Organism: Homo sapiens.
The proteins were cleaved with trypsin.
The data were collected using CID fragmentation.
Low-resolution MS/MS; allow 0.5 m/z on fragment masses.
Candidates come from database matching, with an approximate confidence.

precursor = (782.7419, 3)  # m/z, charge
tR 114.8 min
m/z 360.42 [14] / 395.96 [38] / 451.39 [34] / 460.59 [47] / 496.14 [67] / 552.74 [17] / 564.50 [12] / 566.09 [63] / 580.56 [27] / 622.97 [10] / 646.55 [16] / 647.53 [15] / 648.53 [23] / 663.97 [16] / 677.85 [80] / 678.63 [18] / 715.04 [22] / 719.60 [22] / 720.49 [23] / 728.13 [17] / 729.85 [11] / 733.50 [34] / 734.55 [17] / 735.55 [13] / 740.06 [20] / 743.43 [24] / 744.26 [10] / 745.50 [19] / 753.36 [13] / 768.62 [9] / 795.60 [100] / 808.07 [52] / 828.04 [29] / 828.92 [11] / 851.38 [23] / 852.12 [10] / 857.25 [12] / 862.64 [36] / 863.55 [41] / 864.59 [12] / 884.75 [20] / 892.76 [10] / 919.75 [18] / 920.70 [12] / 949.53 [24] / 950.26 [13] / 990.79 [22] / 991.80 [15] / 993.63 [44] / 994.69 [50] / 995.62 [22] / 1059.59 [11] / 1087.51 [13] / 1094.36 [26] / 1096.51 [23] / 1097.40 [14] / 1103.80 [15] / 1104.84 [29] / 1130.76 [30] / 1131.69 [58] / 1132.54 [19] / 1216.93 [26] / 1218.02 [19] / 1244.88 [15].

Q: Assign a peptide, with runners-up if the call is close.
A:
1. [TMTpro]-TIEAAEALLHMESPTC[Carbamidomethyl]LR (confidence 0.99)

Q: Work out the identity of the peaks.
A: [(395.96, "b5²⁺"), (460.59, "b6²⁺"), (566.09, "y9²⁺"), (646.55, "y5"), (648.53, "b3"), (677.85, "b10²⁺"), (719.60, "b4"), (733.50, "y6"), (734.55, "y6 isotope"), (851.38, "b13²⁺"), (862.64, "y7"), (919.75, "b6"), (920.70, "b6 isotope"), (950.26, "b15²⁺"), (990.79, "b7"), (991.80, "b7 isotope"), (993.63, "y8"), (1103.80, "b8"), (1130.76, "y9"), (1216.93, "b9"), (1218.02, "b9 isotope")]

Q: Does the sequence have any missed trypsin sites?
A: Count: 0.

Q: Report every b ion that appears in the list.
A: b3, b4, b5, b6, b7, b8, b9, b10, b13 and b15.

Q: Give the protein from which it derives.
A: ETS-related transcription factor Elf-2 (ELF2, Q15723), residues 95 to 112.